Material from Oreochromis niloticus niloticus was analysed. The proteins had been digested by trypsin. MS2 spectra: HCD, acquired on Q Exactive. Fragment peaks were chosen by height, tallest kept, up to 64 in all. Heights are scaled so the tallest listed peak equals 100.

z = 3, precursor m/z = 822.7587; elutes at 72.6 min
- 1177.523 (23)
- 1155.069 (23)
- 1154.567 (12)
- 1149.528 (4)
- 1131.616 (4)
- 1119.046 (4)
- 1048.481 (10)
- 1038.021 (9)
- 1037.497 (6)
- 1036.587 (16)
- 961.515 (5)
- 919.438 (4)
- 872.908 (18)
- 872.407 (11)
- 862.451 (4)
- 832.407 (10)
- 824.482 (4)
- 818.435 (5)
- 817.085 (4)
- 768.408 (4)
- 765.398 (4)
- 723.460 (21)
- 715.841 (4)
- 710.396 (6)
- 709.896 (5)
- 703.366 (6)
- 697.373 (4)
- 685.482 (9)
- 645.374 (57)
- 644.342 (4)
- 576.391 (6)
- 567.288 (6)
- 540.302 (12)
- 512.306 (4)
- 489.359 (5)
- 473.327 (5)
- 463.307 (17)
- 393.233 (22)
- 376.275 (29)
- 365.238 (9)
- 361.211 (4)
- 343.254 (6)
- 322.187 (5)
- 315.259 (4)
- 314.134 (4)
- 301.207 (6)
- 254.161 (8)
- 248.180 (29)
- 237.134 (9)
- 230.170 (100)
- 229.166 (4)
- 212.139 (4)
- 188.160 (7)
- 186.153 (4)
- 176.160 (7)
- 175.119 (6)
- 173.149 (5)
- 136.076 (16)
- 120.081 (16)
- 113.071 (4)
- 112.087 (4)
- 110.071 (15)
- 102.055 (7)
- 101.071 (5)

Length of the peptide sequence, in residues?
16 residues in total.

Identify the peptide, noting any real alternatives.
[TMT6plex]-YFYESEEPRPTDFLSK[TMT6plex] (secure, 99%)

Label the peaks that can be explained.
102.055  imm E
112.087  imm R-NH3
120.081  imm F
136.076  imm Y
230.170  whole tag
254.161  int(PR)
314.134  int(PTD)
365.238  a1
376.275  y1
393.233  b1
463.307  y2
512.306  a2
540.302  b2
567.288  int(PRPTD)
576.391  y3
645.374  y9(2+)
703.366  b3
709.896  y10(2+)
710.396  y10(2+) M+1
715.841  b9(2+)
723.460  y4
817.085  precursor-NH3(3+)
832.407  b4
872.407  b12(2+)
872.908  b12(2+) M+1
919.438  b5
1036.587  y7
1048.481  b6
1149.528  a7
1177.523  b7

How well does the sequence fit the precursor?
+0.9 ppm, based on a calculated m/z of 822.7580.

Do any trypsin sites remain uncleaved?
Missed cleavages: none.

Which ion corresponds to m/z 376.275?
Peak at m/z 376.275, assigned y1: the last residue (K), charge 1+.